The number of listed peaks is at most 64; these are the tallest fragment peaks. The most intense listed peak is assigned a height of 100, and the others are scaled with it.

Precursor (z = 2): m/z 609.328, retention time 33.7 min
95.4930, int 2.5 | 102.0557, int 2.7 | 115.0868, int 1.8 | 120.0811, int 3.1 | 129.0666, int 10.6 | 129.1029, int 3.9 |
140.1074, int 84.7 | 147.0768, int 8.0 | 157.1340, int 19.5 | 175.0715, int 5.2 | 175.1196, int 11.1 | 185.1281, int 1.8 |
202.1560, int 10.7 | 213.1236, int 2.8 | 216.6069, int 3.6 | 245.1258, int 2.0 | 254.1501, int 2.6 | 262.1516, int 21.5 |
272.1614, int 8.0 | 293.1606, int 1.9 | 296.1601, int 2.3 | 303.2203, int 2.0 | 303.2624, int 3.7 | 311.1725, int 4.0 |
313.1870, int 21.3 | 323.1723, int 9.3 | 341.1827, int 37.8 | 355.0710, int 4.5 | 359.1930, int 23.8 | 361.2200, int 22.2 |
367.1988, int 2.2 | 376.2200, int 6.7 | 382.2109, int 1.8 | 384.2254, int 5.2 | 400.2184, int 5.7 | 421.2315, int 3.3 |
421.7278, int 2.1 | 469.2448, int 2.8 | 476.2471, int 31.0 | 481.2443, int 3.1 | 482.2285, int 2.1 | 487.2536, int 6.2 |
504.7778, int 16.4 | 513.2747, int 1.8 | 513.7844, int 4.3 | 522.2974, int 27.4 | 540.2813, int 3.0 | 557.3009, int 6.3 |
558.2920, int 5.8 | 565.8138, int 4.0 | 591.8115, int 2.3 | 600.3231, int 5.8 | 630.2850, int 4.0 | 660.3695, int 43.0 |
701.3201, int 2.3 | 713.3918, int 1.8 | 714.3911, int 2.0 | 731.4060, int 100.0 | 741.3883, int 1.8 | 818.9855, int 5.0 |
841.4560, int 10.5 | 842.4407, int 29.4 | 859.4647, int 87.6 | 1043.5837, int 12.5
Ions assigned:
y1+ 175.1196
y2+ 262.1516
y3+ 361.2200
y4+ 476.2471
y5+ 660.3695
y6+ 731.4060
y7+ 859.4647
y8+ 1043.5837
y8++ 522.2974
y9++ 565.8138
b2+ 175.0715
b3+ 359.1930
b4+ 487.2536
b5+ 558.2920
y2-NH3+ 245.1258
y6-H2O+ 713.3918
y7-H2O+ 841.4560
y7-NH3+ 842.4407
y7-H2O++ 421.2315
y8-NH3++ 513.7844
y9-NH3++ 557.3009
b3-H2O+ 341.1827
b4-H2O+ 469.2448
b5-H2O+ 540.2813
a2+ 147.0768
precursor-H2O++ 600.3231
int. SK(+56.03)-H2O 254.1501
int. SK(+56.03) 272.1614
int. K(+56.03)Q 313.1870
int. SK(+56.03)Q-H2O 382.2109
int. K(+56.03)QA 384.2254
int. SK(+56.03)Q 400.2184
ID: SSK(+56.03)QAK(+56.03)DVSR
How sure: highly likely, 90%
Mods: propionylation on K3 and propionylation on K6 | Elemental formula: C50H88N16O19 | Calculated monoisotopic mass: 1216.6412 Da | Explained intensity: 71% | Bond coverage: 9 of 9 | Protein match: Clathrin light chain A (CLTA, P09496) | Protein positions: 224-233 | Observed mass: 1216.641 Da | Residues whose order the peaks leave open: none

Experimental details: This one is from Homo sapiens. Recorded for this sample: strain: U2OS; material: cells (histone gel bands from total extract). The digest was prepared with trypsin. Measured on Q Exactive HF (HCD).